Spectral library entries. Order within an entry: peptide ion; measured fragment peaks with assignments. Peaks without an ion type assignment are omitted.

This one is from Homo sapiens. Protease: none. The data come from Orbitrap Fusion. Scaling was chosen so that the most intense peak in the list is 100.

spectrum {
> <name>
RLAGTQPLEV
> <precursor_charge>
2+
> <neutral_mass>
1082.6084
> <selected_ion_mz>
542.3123
   Product m/z             RA     annotation
============================================
        84.045            7.0 E-H2O immonium
        86.097           24.4   L/I immonium
       101.072            3.6     Q immonium
       102.056            3.1     E immonium
       118.087            5.5             y1
       129.066            1.5        int. AG
       183.151           10.5     int. PL-CO
       211.146            6.0        int. PL
       215.140            1.5     int. LE-CO
       226.120            1.6        int. QP
       229.120           16.1         y2-H2O
       243.136            3.1        int. LE
       247.131            6.0             y2
       314.184            2.0          b6 2+
       340.190           12.8       int. PLE
       341.233            1.7             b3
       398.254            1.6             b4
       457.270           15.7             y4
       471.307            2.0             a5
       481.292            5.7         b5-H2O
       499.304           10.8             b5
       599.367           22.5             a6
       609.348            8.0         b6-H2O
       610.330            1.9         b6-NH3
       627.364          100.0             b6
       686.371           11.8             y6
       724.416           10.6             b7
       809.506           19.2             a8
       820.468            2.6         b8-NH3
       837.502           56.2             b8
       938.549            2.2             a9
       948.534            7.3         b9-H2O
       966.544           80.9             b9
}
Confidence: confident, 99%

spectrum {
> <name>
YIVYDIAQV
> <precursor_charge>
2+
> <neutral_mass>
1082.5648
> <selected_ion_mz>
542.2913
   Product m/z             RA     annotation
============================================
        84.045           18.9 Q-NH3 immonium
        86.097          100.0   L/I immonium
       101.072           22.3     Q immonium
       118.087           40.6             y1
       136.077           42.0     Y immonium
       228.136           20.3         y2-H2O
       229.120           21.8         y2-NH3
       246.147           13.0             y2
       249.162           44.8             a2
       277.157           34.4             b2
       300.158           11.6         y3-NH3
       317.185           12.1             y3
       378.170           20.0       int. VYD
       392.185            8.2       int. YDI
       491.254            7.0      int. IVYD
       654.319           24.0             b5
       690.349            3.6         y6-H2O
       708.359            5.9             y6
       739.404            4.2             a6
       767.404           54.8             b6
       807.432           15.2             y7
       838.444           59.2             b7
       966.503           54.0             b8
}
Confidence: confident, 99%